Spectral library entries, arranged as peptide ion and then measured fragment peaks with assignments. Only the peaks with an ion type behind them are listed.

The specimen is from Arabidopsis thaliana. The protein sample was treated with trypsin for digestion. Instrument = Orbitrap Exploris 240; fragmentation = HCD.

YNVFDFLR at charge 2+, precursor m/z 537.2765
120.081 81 F immonium
136.076 100 Y immonium
175.120 25 y1
250.120 6 a2
261.088 11 b2-NH3
271.178 7 y2-NH3
278.115 38 b2
288.205 6 y2
435.270 18 y3
550.300 18 y4
697.370 42 y5
796.438 24 y6
910.480 12 y7
Assignment confidence: 0.99

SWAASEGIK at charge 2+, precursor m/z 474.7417
129.103 100 y1-H2O
130.086 27 y1-NH3
147.113 46 y1
159.092 16 W immonium
246.124 58 a2
260.198 8 y2
274.121 26 b2
317.219 15 y3
533.293 8 y5
604.332 18 y6
675.369 64 y7
Assignment confidence: 0.99